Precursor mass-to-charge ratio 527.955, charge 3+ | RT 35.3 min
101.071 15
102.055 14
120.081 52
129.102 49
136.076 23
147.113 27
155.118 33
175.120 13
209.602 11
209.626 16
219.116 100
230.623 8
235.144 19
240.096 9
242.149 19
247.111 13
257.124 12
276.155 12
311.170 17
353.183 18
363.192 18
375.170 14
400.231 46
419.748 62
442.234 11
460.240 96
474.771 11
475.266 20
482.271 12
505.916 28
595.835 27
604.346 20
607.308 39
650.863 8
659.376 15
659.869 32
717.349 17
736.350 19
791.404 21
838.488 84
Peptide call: M[+15.9949]VQQLQPNVKPQR
Confidence: 0.90
Modified residues: oxidation on M1
Formula: C67H116N22O20S
Calculated mass: 1580.8457 Da
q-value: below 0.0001
Species: Liquorilactobacillus hordei
Order taken from the database: M1-V2, Q4-Q6, P7-K10, P11-Q12
What each peak is:
101.071,imm(Q)
175.120,y1
219.116,a2
247.111,b2
311.170,b3-CH4SO
375.170,b3
400.231,y3
419.748,y7++
475.266,y8-NH3++
595.835,y10-NH3++
604.346,y10++
659.869,y11-NH3++
838.488,y7

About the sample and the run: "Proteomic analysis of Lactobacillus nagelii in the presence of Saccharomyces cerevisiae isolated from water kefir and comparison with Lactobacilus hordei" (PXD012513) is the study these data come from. Sample conditions: organism: Liquorilactobacillus hordei; strain: TMW 1.1822; material: whole culture cells; treatment: none (single culture); time: 10 hour; medium: water kefir medium. Digestion: trypsin. Which instrument and fragmentation? Q Exactive HF and HCD.